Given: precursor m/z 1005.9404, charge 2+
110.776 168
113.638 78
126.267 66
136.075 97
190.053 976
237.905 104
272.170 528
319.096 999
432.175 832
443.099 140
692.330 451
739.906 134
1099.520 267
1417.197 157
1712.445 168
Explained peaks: immonium Y = 136.075, b1 = 190.053, y2 = 272.170, b2 = 319.096, b3 = 432.175, y5 = 692.330, y8 = 1099.520
Ranking: {"[Acetyl]-M[Oxidation]ELYETSPYFYQEPR": "highly likely"}
Mass error: -2.7 ppm; Matched intensity: 80%; Bonds covered: 6 of 14; Source protein: Myogenin (MYOG, P15173); Protein positions: 1-15; Observed mass: 2009.866 Da; Residues the ladder does not order: Y4-S7, P8-F10, Y11-E13, P14-R15

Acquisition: The sample is from Homo sapiens. Protein cleavage by trypsin. How were the ions fragmented? By HCD.